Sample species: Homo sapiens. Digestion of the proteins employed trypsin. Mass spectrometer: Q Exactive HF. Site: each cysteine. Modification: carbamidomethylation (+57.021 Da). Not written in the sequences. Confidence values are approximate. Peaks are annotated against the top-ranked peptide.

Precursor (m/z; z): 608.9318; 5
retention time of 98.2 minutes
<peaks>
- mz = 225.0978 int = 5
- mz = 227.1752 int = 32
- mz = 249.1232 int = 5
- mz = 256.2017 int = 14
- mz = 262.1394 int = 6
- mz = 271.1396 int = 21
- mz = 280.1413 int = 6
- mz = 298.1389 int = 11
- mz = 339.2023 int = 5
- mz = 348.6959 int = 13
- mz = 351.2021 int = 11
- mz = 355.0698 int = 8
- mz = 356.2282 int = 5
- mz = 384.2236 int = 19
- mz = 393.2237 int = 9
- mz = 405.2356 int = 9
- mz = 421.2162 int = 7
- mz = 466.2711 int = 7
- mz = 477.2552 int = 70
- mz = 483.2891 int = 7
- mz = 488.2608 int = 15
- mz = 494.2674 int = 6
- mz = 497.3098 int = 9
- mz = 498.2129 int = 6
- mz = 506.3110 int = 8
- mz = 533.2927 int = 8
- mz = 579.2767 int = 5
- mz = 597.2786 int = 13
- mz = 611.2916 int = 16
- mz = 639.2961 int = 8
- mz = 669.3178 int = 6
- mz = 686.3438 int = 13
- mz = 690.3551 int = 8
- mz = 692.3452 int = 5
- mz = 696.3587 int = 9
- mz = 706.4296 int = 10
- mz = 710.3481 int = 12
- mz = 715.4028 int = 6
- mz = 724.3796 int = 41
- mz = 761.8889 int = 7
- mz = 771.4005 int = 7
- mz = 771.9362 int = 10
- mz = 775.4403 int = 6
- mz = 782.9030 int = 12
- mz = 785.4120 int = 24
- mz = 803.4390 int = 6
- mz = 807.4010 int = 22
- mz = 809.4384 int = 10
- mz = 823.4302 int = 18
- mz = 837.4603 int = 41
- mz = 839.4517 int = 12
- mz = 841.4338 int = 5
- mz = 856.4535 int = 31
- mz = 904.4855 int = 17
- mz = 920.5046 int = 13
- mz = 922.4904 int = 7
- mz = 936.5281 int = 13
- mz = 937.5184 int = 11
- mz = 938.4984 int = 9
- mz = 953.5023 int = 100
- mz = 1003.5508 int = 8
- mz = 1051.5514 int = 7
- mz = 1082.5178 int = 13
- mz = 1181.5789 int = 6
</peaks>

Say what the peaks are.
{"262.1394": "y2", "533.2927": "y5", "686.3438": "y6", "785.4120": "y7", "856.4535": "y8", "953.5023": "y9", "477.2552": "y9²⁺", "227.1752": "b2", "611.2916": "b5", "724.3796": "b6", "837.4603": "b7", "936.5281": "b8", "715.4028": "b13²⁺", "771.9362": "b14²⁺", "920.5046": "b17²⁺", "669.3178": "y6-NH3", "692.3452": "y13-H2O²⁺", "225.0978": "internal SH", "249.1232": "internal FT", "280.1413": "internal AAH", "298.1389": "internal PAE", "393.2237": "internal LAAH", "421.2162": "internal PAVH[+15.9949]", "498.2129": "internal LSHC"}

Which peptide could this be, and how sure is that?
* LLSHCLLVTLAAHLPAEFTPAVH[+15.9949]ASLDK | 0.90

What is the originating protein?
Hemoglobin subunit alpha (HBA1, P69905), residues 101 to 128.

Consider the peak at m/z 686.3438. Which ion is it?
The m/z 686.3438 peak is y6, meaning the last 6 residues (HASLDK), charge 1+.

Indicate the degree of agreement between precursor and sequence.
The calculated m/z equals 608.9316; accordingly, the error equals +0.3 ppm.